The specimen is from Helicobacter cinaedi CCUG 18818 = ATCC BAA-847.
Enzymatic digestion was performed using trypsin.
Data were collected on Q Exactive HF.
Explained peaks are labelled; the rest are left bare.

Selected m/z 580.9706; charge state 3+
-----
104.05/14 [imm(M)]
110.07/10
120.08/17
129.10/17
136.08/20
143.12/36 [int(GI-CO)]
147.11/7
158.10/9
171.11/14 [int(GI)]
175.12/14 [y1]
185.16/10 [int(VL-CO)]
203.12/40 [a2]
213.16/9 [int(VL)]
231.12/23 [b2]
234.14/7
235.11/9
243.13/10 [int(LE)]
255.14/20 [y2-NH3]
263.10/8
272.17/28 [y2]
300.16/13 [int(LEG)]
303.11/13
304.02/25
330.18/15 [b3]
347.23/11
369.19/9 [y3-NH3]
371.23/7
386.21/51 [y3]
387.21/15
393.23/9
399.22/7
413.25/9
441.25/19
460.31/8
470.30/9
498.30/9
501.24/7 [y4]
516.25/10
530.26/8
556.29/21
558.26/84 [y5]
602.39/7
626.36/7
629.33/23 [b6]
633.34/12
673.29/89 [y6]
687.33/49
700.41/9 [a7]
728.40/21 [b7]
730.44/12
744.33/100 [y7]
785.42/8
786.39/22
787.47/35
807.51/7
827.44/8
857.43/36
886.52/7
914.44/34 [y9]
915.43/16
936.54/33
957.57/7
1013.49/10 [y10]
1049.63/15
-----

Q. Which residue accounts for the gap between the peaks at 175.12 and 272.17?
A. Here the gap is 97.05, a match for proline (P) with its residue mass of 97.05.

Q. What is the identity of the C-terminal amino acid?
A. That is arginine (R).

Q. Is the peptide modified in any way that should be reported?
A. Yes, the peptide is modified: deamidation on N12.

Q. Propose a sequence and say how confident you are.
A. MVVLEGVVGIAN[Deamidated]GDNPR (firm, 99%)

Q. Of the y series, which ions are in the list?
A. y1, y2, y3, y4, y5, y6, y7, y9 and y10.

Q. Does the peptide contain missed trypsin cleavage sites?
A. Zero.